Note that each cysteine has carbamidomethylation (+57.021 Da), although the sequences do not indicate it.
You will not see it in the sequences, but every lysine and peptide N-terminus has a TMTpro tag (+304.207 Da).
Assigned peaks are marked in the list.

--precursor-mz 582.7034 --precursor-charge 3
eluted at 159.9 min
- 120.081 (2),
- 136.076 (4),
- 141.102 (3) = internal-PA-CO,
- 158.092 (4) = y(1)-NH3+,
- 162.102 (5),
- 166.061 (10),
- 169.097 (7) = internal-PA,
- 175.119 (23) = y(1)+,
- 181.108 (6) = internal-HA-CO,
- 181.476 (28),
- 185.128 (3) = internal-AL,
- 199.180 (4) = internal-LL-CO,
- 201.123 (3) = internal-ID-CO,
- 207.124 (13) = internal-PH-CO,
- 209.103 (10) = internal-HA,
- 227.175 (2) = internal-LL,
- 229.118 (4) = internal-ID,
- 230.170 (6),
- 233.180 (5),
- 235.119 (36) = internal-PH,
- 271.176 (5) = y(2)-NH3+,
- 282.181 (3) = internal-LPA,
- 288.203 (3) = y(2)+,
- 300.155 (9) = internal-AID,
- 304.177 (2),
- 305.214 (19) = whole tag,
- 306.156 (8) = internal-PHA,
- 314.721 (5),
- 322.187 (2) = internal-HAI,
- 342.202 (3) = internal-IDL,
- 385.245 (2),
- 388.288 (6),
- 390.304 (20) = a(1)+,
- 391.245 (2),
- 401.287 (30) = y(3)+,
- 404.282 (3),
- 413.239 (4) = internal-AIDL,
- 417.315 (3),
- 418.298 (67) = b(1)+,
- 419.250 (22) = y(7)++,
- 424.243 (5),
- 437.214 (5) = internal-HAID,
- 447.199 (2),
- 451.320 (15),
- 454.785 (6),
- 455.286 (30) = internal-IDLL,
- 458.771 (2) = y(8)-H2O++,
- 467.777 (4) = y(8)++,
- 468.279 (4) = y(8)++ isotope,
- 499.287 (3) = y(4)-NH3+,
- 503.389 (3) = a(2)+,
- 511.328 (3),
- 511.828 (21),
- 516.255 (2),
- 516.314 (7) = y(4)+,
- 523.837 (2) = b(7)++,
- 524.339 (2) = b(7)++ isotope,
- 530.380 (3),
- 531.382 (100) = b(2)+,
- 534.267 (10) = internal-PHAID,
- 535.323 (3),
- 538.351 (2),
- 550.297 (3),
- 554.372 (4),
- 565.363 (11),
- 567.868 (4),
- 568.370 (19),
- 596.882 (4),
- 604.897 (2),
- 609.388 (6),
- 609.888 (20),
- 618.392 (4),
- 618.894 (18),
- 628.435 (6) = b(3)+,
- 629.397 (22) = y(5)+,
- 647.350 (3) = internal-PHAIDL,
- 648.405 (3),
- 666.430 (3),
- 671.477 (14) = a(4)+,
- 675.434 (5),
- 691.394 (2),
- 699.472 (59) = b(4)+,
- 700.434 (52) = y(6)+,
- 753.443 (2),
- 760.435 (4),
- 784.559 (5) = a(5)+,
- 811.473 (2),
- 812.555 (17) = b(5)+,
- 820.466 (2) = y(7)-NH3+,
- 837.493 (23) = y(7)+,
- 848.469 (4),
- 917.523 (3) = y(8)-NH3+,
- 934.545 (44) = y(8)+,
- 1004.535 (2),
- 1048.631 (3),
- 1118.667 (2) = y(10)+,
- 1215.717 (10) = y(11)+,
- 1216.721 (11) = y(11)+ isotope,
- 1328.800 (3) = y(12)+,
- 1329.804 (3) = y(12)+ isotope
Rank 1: ILPALPHAIDLLR (confidence 0.99)
Chemical formula: C76[13C]7H141N19[15N]2O19
Theoretical neutral mass: 1745.0888 Da
Precursor error: -0.3 ppm
Cleavages seen: 12 of 12
Observed mass: 1745.088 Da
Cleavage: one end was not made by the enzyme

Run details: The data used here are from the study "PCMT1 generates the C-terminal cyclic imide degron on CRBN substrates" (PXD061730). Species listed for the study: Homo sapiens and Mus musculus. Recorded for this sample: run type: fraction series; material: hippocampus; tmt channels: wild type and Crbn knockout mice (4 each); fraction: 14. The enzyme used for digestion was trypsin. These are HCD spectra acquired on Orbitrap Eclipse.